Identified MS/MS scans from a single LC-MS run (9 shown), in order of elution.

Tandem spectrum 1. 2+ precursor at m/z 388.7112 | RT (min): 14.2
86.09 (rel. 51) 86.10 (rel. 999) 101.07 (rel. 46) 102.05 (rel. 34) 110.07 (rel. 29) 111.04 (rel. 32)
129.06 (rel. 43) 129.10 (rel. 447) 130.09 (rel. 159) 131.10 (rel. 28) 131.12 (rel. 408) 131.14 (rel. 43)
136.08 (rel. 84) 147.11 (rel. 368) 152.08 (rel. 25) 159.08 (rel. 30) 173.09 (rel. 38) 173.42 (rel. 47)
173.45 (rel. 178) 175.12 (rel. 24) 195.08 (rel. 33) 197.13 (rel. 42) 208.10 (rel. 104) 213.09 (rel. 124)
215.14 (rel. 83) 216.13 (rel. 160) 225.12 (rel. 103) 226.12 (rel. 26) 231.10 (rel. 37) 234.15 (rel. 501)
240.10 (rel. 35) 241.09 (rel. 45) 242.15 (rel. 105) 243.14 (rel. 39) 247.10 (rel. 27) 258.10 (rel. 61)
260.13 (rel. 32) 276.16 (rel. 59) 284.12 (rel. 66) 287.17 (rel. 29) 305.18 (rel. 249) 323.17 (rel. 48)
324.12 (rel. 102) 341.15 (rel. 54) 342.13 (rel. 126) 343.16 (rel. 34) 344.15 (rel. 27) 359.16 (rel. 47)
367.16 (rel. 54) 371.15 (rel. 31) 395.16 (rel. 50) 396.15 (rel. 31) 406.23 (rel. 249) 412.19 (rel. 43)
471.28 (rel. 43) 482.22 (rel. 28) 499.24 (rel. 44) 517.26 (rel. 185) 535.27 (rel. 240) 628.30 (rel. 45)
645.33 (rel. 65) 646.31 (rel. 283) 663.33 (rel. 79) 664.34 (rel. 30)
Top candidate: LQETASK, probability 99%
Marked peaks:
86.09 (rel. 51)(?) 86.10 (rel. 999)(imm L/I) 101.07 (rel. 46)(imm Q) 102.05 (rel. 34)(imm E) 110.07 (rel. 29)(?) 111.04 (rel. 32)(?)
129.06 (rel. 43)(?) 129.10 (rel. 447)(y1-H2O) 130.09 (rel. 159)(y1-NH3) 131.10 (rel. 28)(?) 131.12 (rel. 408)(?) 131.14 (rel. 43)(?)
136.08 (rel. 84)(?) 147.11 (rel. 368)(y1) 152.08 (rel. 25)(?) 159.08 (rel. 30)(internal AS) 173.09 (rel. 38)(internal TA) 173.42 (rel. 47)(?)
173.45 (rel. 178)(?) 175.12 (rel. 24)(?) 195.08 (rel. 33)(?) 197.13 (rel. 42)(?) 208.10 (rel. 104)(?) 213.09 (rel. 124)(internal ET-H2O)
215.14 (rel. 83)(?) 216.13 (rel. 160)(y2-H2O) 225.12 (rel. 103)(b2-NH3) 226.12 (rel. 26)(?) 231.10 (rel. 37)(internal ET) 234.15 (rel. 501)(y2)
240.10 (rel. 35)(?) 241.09 (rel. 45)(?) 242.15 (rel. 105)(b2) 243.14 (rel. 39)(?) 247.10 (rel. 27)(?) 258.10 (rel. 61)(?)
260.13 (rel. 32)(internal TAS) 276.16 (rel. 59)(?) 284.12 (rel. 66)(?) 287.17 (rel. 29)(y3-H2O) 305.18 (rel. 249)(y3) 323.17 (rel. 48)(?)
324.12 (rel. 102)(?) 341.15 (rel. 54)(?) 342.13 (rel. 126)(?) 343.16 (rel. 34)(?) 344.15 (rel. 27)(?) 359.16 (rel. 47)(internal QET)
367.16 (rel. 54)(?) 371.15 (rel. 31)(?) 395.16 (rel. 50)(?) 396.15 (rel. 31)(?) 406.23 (rel. 249)(y4) 412.19 (rel. 43)(?)
471.28 (rel. 43)(?) 482.22 (rel. 28)(?) 499.24 (rel. 44)(?) 517.26 (rel. 185)(y5-H2O) 535.27 (rel. 240)(y5) 628.30 (rel. 45)(?)
645.33 (rel. 65)(y6-H2O) 646.31 (rel. 283)(y6-NH3) 663.33 (rel. 79)(y6) 664.34 (rel. 30)(?)

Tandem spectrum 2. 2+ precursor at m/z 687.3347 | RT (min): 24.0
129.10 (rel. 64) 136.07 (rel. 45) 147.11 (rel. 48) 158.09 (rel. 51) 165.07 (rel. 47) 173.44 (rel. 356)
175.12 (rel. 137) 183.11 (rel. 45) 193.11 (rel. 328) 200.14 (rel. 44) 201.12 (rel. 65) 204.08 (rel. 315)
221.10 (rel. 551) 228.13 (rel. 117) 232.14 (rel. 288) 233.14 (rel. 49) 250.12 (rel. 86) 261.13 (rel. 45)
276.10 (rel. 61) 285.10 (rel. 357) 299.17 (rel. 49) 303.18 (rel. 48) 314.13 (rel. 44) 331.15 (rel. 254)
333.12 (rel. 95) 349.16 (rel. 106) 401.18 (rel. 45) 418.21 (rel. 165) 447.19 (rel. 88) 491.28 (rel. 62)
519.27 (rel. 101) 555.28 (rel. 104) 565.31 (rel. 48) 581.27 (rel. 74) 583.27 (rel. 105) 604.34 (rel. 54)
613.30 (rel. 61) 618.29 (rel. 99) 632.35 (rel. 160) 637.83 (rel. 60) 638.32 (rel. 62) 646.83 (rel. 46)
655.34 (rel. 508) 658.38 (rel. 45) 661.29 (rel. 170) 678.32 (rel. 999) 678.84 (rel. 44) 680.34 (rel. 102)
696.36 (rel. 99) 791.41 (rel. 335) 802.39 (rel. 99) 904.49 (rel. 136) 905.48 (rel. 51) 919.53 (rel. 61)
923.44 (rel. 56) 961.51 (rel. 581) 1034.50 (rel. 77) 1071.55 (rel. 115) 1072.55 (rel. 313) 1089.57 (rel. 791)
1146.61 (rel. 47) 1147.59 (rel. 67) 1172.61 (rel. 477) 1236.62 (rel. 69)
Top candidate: HM(ox)QGLLPYGEGR, probability 99%
Marked peaks:
129.10 (rel. 64)(?) 136.07 (rel. 45)(imm Y) 147.11 (rel. 48)(?) 158.09 (rel. 51)(y1-NH3) 165.07 (rel. 47)(?) 173.44 (rel. 356)(?)
175.12 (rel. 137)(y1) 183.11 (rel. 45)(?) 193.11 (rel. 328)(?) 200.14 (rel. 44)(?) 201.12 (rel. 65)(?) 204.08 (rel. 315)(?)
221.10 (rel. 551)(b2-CH4SO) 228.13 (rel. 117)(?) 232.14 (rel. 288)(y2) 233.14 (rel. 49)(?) 250.12 (rel. 86)(?) 261.13 (rel. 45)(internal PY)
276.10 (rel. 61)(internal M(ox)Q) 285.10 (rel. 357)(b2) 299.17 (rel. 49)(internal QGL) 303.18 (rel. 48)(?) 314.13 (rel. 44)(?) 331.15 (rel. 254)(y6-NH3(2+))
333.12 (rel. 95)(internal M(ox)QG) 349.16 (rel. 106)(b3-CH4SO) 401.18 (rel. 45)(y4-NH3) 418.21 (rel. 165)(?) 447.19 (rel. 88)(?) 491.28 (rel. 62)(?)
519.27 (rel. 101)(b5-CH4SO) 555.28 (rel. 104)(?) 565.31 (rel. 48)(?) 581.27 (rel. 74)(y5) 583.27 (rel. 105)(b5) 604.34 (rel. 54)(?)
613.30 (rel. 61)(?) 618.29 (rel. 99)(?) 632.35 (rel. 160)(b6-CH4SO) 637.83 (rel. 60)(?) 638.32 (rel. 62)(?) 646.83 (rel. 46)(?)
655.34 (rel. 508)(p-CH4SO(2+)) 658.38 (rel. 45)(?) 661.29 (rel. 170)(y6-NH3) 678.32 (rel. 999)(y6) 678.84 (rel. 44)(?) 680.34 (rel. 102)(?)
696.36 (rel. 99)(b6) 791.41 (rel. 335)(y7) 802.39 (rel. 99)(?) 904.49 (rel. 136)(y8) 905.48 (rel. 51)(?) 919.53 (rel. 61)(?)
923.44 (rel. 56)(?) 961.51 (rel. 581)(y9) 1034.50 (rel. 77)(?) 1071.55 (rel. 115)(y10-H2O) 1072.55 (rel. 313)(y10-NH3) 1089.57 (rel. 791)(y10)
1146.61 (rel. 47)(?) 1147.59 (rel. 67)(?) 1172.61 (rel. 477)(y11-CH4SO) 1236.62 (rel. 69)(?)

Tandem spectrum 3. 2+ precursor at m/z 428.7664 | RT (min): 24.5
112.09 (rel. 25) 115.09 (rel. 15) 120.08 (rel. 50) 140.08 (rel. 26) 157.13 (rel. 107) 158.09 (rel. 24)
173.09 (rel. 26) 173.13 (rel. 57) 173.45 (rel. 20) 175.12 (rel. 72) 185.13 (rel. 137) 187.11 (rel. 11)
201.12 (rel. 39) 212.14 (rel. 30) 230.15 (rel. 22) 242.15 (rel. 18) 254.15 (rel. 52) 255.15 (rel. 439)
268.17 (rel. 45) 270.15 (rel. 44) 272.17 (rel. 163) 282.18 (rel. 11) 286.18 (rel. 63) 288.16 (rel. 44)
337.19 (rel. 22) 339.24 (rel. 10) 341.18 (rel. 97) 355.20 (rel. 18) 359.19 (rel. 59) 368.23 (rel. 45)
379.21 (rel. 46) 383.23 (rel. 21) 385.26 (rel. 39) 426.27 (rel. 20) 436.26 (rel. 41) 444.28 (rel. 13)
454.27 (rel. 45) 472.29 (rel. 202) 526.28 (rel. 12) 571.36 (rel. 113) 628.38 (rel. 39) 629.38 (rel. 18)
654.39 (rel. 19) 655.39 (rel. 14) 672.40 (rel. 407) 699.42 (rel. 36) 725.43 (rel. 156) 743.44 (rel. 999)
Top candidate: LAVGIDIR, probability 85%
Marked peaks:
112.09 (rel. 25)(imm R-NH3) 115.09 (rel. 15)(?) 120.08 (rel. 50)(?) 140.08 (rel. 26)(?) 157.13 (rel. 107)(a2) 158.09 (rel. 24)(y1-NH3)
173.09 (rel. 26)(?) 173.13 (rel. 57)(?) 173.45 (rel. 20)(?) 175.12 (rel. 72)(y1) 185.13 (rel. 137)(b2) 187.11 (rel. 11)(?)
201.12 (rel. 39)(?) 212.14 (rel. 30)(?) 230.15 (rel. 22)(?) 242.15 (rel. 18)(?) 254.15 (rel. 52)(?) 255.15 (rel. 439)(?)
268.17 (rel. 45)(?) 270.15 (rel. 44)(?) 272.17 (rel. 163)(?) 282.18 (rel. 11)(?) 286.18 (rel. 63)(?) 288.16 (rel. 44)(?)
337.19 (rel. 22)(?) 339.24 (rel. 10)(?) 341.18 (rel. 97)(?) 355.20 (rel. 18)(?) 359.19 (rel. 59)(?) 368.23 (rel. 45)(?)
379.21 (rel. 46)(?) 383.23 (rel. 21)(?) 385.26 (rel. 39)(?) 426.27 (rel. 20)(?) 436.26 (rel. 41)(?) 444.28 (rel. 13)(?)
454.27 (rel. 45)(?) 472.29 (rel. 202)(?) 526.28 (rel. 12)(?) 571.36 (rel. 113)(?) 628.38 (rel. 39)(?) 629.38 (rel. 18)(?)
654.39 (rel. 19)(y6-H2O) 655.39 (rel. 14)(y6-NH3) 672.40 (rel. 407)(y6) 699.42 (rel. 36)(?) 725.43 (rel. 156)(y7-H2O) 743.44 (rel. 999)(y7)

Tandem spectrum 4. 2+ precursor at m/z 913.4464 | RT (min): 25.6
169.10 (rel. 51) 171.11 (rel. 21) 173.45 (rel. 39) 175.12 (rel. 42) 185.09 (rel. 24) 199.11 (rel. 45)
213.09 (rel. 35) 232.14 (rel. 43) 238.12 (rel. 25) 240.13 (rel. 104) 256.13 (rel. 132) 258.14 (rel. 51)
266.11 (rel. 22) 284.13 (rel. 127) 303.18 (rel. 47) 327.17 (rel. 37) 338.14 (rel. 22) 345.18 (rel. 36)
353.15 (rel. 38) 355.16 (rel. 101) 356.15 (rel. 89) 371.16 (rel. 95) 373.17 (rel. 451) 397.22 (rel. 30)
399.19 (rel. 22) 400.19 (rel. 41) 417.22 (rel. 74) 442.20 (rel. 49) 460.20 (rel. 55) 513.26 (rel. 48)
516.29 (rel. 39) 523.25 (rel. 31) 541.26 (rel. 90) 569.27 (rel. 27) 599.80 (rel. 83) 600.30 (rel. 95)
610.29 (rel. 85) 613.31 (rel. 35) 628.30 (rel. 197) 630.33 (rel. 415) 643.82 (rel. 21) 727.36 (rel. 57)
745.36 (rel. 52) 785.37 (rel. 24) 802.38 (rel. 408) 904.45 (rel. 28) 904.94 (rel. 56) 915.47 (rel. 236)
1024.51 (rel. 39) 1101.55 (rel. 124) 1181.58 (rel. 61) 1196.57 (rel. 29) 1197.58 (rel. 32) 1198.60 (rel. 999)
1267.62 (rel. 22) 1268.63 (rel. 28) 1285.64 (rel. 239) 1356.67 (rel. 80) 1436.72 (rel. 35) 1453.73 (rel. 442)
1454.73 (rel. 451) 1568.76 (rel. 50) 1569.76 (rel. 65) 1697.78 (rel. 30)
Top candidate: KEDPASPWLGDNVNAGR, probability 99%
Marked peaks:
169.10 (rel. 51)(?) 171.11 (rel. 21)(?) 173.45 (rel. 39)(?) 175.12 (rel. 42)(y1) 185.09 (rel. 24)(internal SP) 199.11 (rel. 45)(?)
213.09 (rel. 35)(?) 232.14 (rel. 43)(y2) 238.12 (rel. 25)(internal PAS-H2O) 240.13 (rel. 104)(b2-H2O) 256.13 (rel. 132)(internal PAS) 258.14 (rel. 51)(b2)
266.11 (rel. 22)(?) 284.13 (rel. 127)(?) 303.18 (rel. 47)(y3) 327.17 (rel. 37)(?) 338.14 (rel. 22)(?) 345.18 (rel. 36)(a3)
353.15 (rel. 38)(?) 355.16 (rel. 101)(b3-H2O) 356.15 (rel. 89)(b3-NH3) 371.16 (rel. 95)(internal DPAS) 373.17 (rel. 451)(b3) 397.22 (rel. 30)(?)
399.19 (rel. 22)(?) 400.19 (rel. 41)(y4-NH3) 417.22 (rel. 74)(y4) 442.20 (rel. 49)(?) 460.20 (rel. 55)(?) 513.26 (rel. 48)(?)
516.29 (rel. 39)(y5) 523.25 (rel. 31)(b5-H2O) 541.26 (rel. 90)(b5) 569.27 (rel. 27)(internal PWLGD) 599.80 (rel. 83)(y11(2+)) 600.30 (rel. 95)(a6)
610.29 (rel. 85)(b6-H2O) 613.31 (rel. 35)(y6-NH3) 628.30 (rel. 197)(b6) 630.33 (rel. 415)(y6) 643.82 (rel. 21)(?) 727.36 (rel. 57)(y14(2+))
745.36 (rel. 52)(y7) 785.37 (rel. 24)(y8-NH3) 802.38 (rel. 408)(y8) 904.45 (rel. 28)(p-H2O(2+)) 904.94 (rel. 56)(p-NH3(2+)) 915.47 (rel. 236)(y9)
1024.51 (rel. 39)(b9) 1101.55 (rel. 124)(y10) 1181.58 (rel. 61)(y11-NH3) 1196.57 (rel. 29)(b11) 1197.58 (rel. 32)(b11 iso1) 1198.60 (rel. 999)(y11)
1267.62 (rel. 22)(y12-H2O) 1268.63 (rel. 28)(y12-NH3) 1285.64 (rel. 239)(y12) 1356.67 (rel. 80)(y13) 1436.72 (rel. 35)(y14-NH3) 1453.73 (rel. 442)(y14)
1454.73 (rel. 451)(y14 iso1) 1568.76 (rel. 50)(y15) 1569.76 (rel. 65)(y15 iso1) 1697.78 (rel. 30)(y16)

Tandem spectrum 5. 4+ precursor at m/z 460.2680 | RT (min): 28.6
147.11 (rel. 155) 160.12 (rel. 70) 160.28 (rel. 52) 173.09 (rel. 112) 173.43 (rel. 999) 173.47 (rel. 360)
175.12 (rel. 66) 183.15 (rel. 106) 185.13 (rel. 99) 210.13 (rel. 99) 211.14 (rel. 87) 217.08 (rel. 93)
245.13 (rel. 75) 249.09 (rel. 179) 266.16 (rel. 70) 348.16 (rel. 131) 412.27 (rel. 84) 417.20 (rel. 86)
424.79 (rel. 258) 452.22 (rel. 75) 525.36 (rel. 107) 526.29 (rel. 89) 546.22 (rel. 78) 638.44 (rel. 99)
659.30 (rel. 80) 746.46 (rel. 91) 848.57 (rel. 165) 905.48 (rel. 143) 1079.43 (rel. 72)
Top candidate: M(ox)TVSEIIAEPLIIHKK, probability 90%
Marked peaks:
147.11 (rel. 155)(y1) 160.12 (rel. 70)(?) 160.28 (rel. 52)(?) 173.09 (rel. 112)(?) 173.43 (rel. 999)(?) 173.47 (rel. 360)(?)
175.12 (rel. 66)(?) 183.15 (rel. 106)(?) 185.13 (rel. 99)(?) 210.13 (rel. 99)(?) 211.14 (rel. 87)(?) 217.08 (rel. 93)(?)
245.13 (rel. 75)(?) 249.09 (rel. 179)(b2) 266.16 (rel. 70)(?) 348.16 (rel. 131)(b3) 412.27 (rel. 84)(y3) 417.20 (rel. 86)(?)
424.79 (rel. 258)(y7(2+)) 452.22 (rel. 75)(?) 525.36 (rel. 107)(y4) 526.29 (rel. 89)(?) 546.22 (rel. 78)(b5-H2O) 638.44 (rel. 99)(y5)
659.30 (rel. 80)(b6-H2O) 746.46 (rel. 91)(?) 848.57 (rel. 165)(y7) 905.48 (rel. 143)(?) 1079.43 (rel. 72)(?)

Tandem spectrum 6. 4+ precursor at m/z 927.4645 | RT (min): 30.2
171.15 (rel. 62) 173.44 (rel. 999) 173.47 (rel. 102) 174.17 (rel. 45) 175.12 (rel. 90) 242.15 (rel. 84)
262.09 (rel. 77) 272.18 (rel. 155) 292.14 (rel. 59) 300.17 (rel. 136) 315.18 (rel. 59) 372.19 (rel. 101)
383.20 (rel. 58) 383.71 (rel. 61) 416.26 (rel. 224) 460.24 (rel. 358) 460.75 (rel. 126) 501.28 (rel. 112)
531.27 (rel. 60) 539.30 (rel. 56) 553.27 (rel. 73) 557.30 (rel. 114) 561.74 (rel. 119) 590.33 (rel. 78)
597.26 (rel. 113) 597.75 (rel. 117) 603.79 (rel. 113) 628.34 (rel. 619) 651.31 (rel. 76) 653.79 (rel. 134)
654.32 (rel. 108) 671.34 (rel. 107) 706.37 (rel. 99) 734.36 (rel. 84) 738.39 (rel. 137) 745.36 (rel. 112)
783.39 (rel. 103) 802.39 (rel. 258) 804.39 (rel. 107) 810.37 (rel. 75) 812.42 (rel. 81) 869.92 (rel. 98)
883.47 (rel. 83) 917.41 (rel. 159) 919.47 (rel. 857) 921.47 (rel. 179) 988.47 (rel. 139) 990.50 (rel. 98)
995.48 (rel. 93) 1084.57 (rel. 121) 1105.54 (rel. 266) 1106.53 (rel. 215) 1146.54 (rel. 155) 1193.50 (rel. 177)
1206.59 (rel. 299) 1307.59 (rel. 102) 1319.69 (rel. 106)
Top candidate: LWKENPDLDLNKDGVIQYVM(ox)LTGEPGHPDAVAR, probability 90%
Marked peaks:
171.15 (rel. 62)(?) 173.44 (rel. 999)(?) 173.47 (rel. 102)(?) 174.17 (rel. 45)(?) 175.12 (rel. 90)(y1) 242.15 (rel. 84)(?)
262.09 (rel. 77)(?) 272.18 (rel. 155)(a2) 292.14 (rel. 59)(?) 300.17 (rel. 136)(b2) 315.18 (rel. 59)(internal WK) 372.19 (rel. 101)(?)
383.20 (rel. 58)(y7(2+)) 383.71 (rel. 61)(?) 416.26 (rel. 224)(y4) 460.24 (rel. 358)(y9(2+)) 460.75 (rel. 126)(?) 501.28 (rel. 112)(?)
531.27 (rel. 60)(?) 539.30 (rel. 56)(b4-H2O) 553.27 (rel. 73)(y11(2+)) 557.30 (rel. 114)(b4) 561.74 (rel. 119)(?) 590.33 (rel. 78)(?)
597.26 (rel. 113)(?) 597.75 (rel. 117)(?) 603.79 (rel. 113)(y12(2+)) 628.34 (rel. 619)(y6) 651.31 (rel. 76)(?) 653.79 (rel. 134)(?)
654.32 (rel. 108)(b5-NH3) 671.34 (rel. 107)(b5) 706.37 (rel. 99)(?) 734.36 (rel. 84)(?) 738.39 (rel. 137)(?) 745.36 (rel. 112)(?)
783.39 (rel. 103)(y15(2+)) 802.39 (rel. 258)(?) 804.39 (rel. 107)(?) 810.37 (rel. 75)(?) 812.42 (rel. 81)(?) 869.92 (rel. 98)(?)
883.47 (rel. 83)(?) 917.41 (rel. 159)(?) 919.47 (rel. 857)(y9) 921.47 (rel. 179)(?) 988.47 (rel. 139)(?) 990.50 (rel. 98)(?)
995.48 (rel. 93)(?) 1084.57 (rel. 121)(?) 1105.54 (rel. 266)(y11) 1106.53 (rel. 215)(?) 1146.54 (rel. 155)(?) 1193.50 (rel. 177)(?)
1206.59 (rel. 299)(y12) 1307.59 (rel. 102)(?) 1319.69 (rel. 106)(y13)

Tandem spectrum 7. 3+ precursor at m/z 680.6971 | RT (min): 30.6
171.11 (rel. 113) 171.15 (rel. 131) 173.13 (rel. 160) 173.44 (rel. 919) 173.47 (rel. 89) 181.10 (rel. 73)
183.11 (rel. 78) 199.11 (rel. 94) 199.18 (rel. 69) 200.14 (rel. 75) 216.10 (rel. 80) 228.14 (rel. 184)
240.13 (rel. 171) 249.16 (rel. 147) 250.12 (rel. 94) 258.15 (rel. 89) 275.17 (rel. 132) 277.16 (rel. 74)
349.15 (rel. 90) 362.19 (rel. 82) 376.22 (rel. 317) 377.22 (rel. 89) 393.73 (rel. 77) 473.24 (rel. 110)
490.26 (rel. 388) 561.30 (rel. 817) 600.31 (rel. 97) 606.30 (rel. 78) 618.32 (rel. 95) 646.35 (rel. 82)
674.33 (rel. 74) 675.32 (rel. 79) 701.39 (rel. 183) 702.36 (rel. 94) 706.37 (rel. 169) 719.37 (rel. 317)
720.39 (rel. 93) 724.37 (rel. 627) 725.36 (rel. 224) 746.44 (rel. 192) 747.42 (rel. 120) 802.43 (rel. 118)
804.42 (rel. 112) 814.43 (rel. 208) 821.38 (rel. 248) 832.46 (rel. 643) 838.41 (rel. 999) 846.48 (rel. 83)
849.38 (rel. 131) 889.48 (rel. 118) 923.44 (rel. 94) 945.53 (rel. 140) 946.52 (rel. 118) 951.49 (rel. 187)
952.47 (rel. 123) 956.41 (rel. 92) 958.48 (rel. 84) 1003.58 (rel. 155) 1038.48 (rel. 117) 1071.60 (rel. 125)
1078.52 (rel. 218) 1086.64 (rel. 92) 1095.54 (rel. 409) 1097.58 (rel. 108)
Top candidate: LNDKFTLIGSLNYANTGAK, probability 99%
Marked peaks:
171.11 (rel. 113)(internal IG) 171.15 (rel. 131)(?) 173.13 (rel. 160)(?) 173.44 (rel. 919)(?) 173.47 (rel. 89)(?) 181.10 (rel. 73)(?)
183.11 (rel. 78)(?) 199.11 (rel. 94)(?) 199.18 (rel. 69)(?) 200.14 (rel. 75)(a2) 216.10 (rel. 80)(internal NT) 228.14 (rel. 184)(b2)
240.13 (rel. 171)(?) 249.16 (rel. 147)(?) 250.12 (rel. 94)(?) 258.15 (rel. 89)(y3-NH3) 275.17 (rel. 132)(y3) 277.16 (rel. 74)(?)
349.15 (rel. 90)(internal NYA) 362.19 (rel. 82)(?) 376.22 (rel. 317)(y4) 377.22 (rel. 89)(?) 393.73 (rel. 77)(?) 473.24 (rel. 110)(y5-NH3)
490.26 (rel. 388)(y5) 561.30 (rel. 817)(y6) 600.31 (rel. 97)(b5-H2O) 606.30 (rel. 78)(?) 618.32 (rel. 95)(b5) 646.35 (rel. 82)(?)
674.33 (rel. 74)(?) 675.32 (rel. 79)(?) 701.39 (rel. 183)(?) 702.36 (rel. 94)(?) 706.37 (rel. 169)(?) 719.37 (rel. 317)(b6)
720.39 (rel. 93)(?) 724.37 (rel. 627)(y7) 725.36 (rel. 224)(?) 746.44 (rel. 192)(?) 747.42 (rel. 120)(?) 802.43 (rel. 118)(?)
804.42 (rel. 112)(?) 814.43 (rel. 208)(b7-H2O) 821.38 (rel. 248)(y8-NH3) 832.46 (rel. 643)(b7) 838.41 (rel. 999)(y8) 846.48 (rel. 83)(?)
849.38 (rel. 131)(?) 889.48 (rel. 118)(?) 923.44 (rel. 94)(?) 945.53 (rel. 140)(b8) 946.52 (rel. 118)(?) 951.49 (rel. 187)(y9)
952.47 (rel. 123)(?) 956.41 (rel. 92)(?) 958.48 (rel. 84)(?) 1003.58 (rel. 155)(?) 1038.48 (rel. 117)(?) 1071.60 (rel. 125)(b10-H2O)
1078.52 (rel. 218)(y11-NH3) 1086.64 (rel. 92)(?) 1095.54 (rel. 409)(y11) 1097.58 (rel. 108)(?)

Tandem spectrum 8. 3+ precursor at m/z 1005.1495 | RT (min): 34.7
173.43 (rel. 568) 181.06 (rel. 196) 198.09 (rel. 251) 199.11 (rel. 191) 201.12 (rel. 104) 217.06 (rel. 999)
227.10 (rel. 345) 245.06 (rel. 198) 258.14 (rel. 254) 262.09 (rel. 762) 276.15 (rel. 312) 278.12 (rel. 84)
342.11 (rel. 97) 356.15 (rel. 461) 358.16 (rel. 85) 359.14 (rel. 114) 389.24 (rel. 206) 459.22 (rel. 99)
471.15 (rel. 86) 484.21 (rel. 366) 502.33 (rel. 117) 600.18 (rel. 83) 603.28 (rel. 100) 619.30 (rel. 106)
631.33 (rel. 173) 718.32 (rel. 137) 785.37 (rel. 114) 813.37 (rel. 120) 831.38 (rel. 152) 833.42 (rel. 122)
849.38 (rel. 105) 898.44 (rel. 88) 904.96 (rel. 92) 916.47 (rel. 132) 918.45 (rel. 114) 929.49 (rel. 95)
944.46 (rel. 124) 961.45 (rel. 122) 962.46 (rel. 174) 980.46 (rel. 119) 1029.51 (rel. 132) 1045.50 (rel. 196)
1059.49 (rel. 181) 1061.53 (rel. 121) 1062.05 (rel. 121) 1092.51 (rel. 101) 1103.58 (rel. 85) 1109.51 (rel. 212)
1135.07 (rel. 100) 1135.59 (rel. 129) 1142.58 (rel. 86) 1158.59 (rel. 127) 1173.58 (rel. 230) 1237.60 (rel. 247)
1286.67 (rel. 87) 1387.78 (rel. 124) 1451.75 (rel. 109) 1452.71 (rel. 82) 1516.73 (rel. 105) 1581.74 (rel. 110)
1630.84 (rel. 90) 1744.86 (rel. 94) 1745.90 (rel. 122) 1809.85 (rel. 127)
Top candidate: M(ox)NPEEQFSLIDIETIKEM(ox)SDELIEK, probability 99%
Marked peaks:
173.43 (rel. 568)(?) 181.06 (rel. 196)(?) 198.09 (rel. 251)(b2-CH4SO) 199.11 (rel. 191)(?) 201.12 (rel. 104)(?) 217.06 (rel. 999)(?)
227.10 (rel. 345)(?) 245.06 (rel. 198)(b2-NH3) 258.14 (rel. 254)(y2-H2O) 262.09 (rel. 762)(b2) 276.15 (rel. 312)(y2) 278.12 (rel. 84)(?)
342.11 (rel. 97)(b3-NH3) 356.15 (rel. 461)(internal PEE) 358.16 (rel. 85)(internal DIE) 359.14 (rel. 114)(b3) 389.24 (rel. 206)(y3) 459.22 (rel. 99)(?)
471.15 (rel. 86)(b4-NH3) 484.21 (rel. 366)(internal PEEQ) 502.33 (rel. 117)(y4) 600.18 (rel. 83)(?) 603.28 (rel. 100)(?) 619.30 (rel. 106)(y10(2+))
631.33 (rel. 173)(?) 718.32 (rel. 137)(?) 785.37 (rel. 114)(?) 813.37 (rel. 120)(?) 831.38 (rel. 152)(?) 833.42 (rel. 122)(y7)
849.38 (rel. 105)(?) 898.44 (rel. 88)(?) 904.96 (rel. 92)(y15(2+)) 916.47 (rel. 132)(?) 918.45 (rel. 114)(?) 929.49 (rel. 95)(?)
944.46 (rel. 124)(b16-NH3(2+)) 961.45 (rel. 122)(?) 962.46 (rel. 174)(y8-H2O) 980.46 (rel. 119)(y8) 1029.51 (rel. 132)(?) 1045.50 (rel. 196)(y9-CH4SO)
1059.49 (rel. 181)(?) 1061.53 (rel. 121)(y18(2+)) 1062.05 (rel. 121)(?) 1092.51 (rel. 101)(?) 1103.58 (rel. 85)(?) 1109.51 (rel. 212)(y9)
1135.07 (rel. 100)(y19(2+)) 1135.59 (rel. 129)(?) 1142.58 (rel. 86)(?) 1158.59 (rel. 127)(?) 1173.58 (rel. 230)(?) 1237.60 (rel. 247)(y10)
1286.67 (rel. 87)(?) 1387.78 (rel. 124)(?) 1451.75 (rel. 109)(y12) 1452.71 (rel. 82)(?) 1516.73 (rel. 105)(?) 1581.74 (rel. 110)(?)
1630.84 (rel. 90)(?) 1744.86 (rel. 94)(?) 1745.90 (rel. 122)(?) 1809.85 (rel. 127)(?)

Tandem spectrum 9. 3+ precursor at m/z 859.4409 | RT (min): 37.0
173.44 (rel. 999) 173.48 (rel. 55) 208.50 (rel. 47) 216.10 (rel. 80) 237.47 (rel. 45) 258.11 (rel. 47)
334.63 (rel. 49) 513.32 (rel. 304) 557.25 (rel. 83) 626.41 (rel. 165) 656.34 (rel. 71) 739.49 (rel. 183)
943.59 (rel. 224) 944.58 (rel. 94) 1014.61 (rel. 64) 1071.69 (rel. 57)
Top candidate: AGEADLVIAGGTESM(ox)SGAGFILPGAIR, probability 90%
Marked peaks:
173.44 (rel. 999)(?) 173.48 (rel. 55)(?) 208.50 (rel. 47)(?) 216.10 (rel. 80)(internal GGT) 237.47 (rel. 45)(?) 258.11 (rel. 47)(b3)
334.63 (rel. 49)(?) 513.32 (rel. 304)(y5) 557.25 (rel. 83)(b6) 626.41 (rel. 165)(y6) 656.34 (rel. 71)(b7) 739.49 (rel. 183)(y7)
943.59 (rel. 224)(y9) 944.58 (rel. 94)(?) 1014.61 (rel. 64)(y10) 1071.69 (rel. 57)(?)

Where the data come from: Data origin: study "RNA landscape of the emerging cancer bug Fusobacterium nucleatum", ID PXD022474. In terms of species, the sample is from Fusobacterium nucleatum subsp. nucleatum ATCC 23726. Experimental condition: strain: ATCC 23726. Enzyme used for proteolysis: trypsin. Peptides were fragmented with HCD and the spectra were recorded on Orbitrap Fusion.